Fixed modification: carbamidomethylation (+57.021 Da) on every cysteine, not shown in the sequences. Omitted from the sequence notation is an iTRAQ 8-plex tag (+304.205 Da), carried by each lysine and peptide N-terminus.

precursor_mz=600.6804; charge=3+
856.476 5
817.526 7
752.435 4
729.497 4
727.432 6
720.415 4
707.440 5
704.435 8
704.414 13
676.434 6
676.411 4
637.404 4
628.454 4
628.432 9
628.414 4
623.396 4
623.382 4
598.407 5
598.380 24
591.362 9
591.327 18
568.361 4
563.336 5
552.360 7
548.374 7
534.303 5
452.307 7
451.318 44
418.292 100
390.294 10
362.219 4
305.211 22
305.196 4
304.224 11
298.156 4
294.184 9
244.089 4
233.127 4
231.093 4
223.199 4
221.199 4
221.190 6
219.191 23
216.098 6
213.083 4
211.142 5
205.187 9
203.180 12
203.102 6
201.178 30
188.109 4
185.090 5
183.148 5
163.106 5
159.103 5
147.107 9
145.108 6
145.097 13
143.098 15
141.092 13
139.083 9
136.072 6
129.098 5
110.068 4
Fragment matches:
y1+	451.32
y2+	598.38
y3+	727.43
y4+	856.48
b1+	418.29
b3+	628.43
whole tag	305.21
Candidate sequences:
1. LPLTTNEEFK (prob. 0.99)
Mods: only the fixed ones | Chemical formula: C68[13C]14H134N18[15N]2O24 | Calculated monoisotopic mass: 1799.0290 Da | Precursor error: -5.4 ppm | Explained intensity: 34% | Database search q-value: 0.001 | Measured neutral mass: 1799.019 Da

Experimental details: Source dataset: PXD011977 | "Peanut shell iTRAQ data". The material is from Arachis hypogaea. Sample conditions: run type: fraction series; material: shell; extract: high-pH reversed-phase peptide fraction; itraq channels: mixed treatment conditions. The protease here was trypsin. The spectra were recorded on TripleTOF 5600.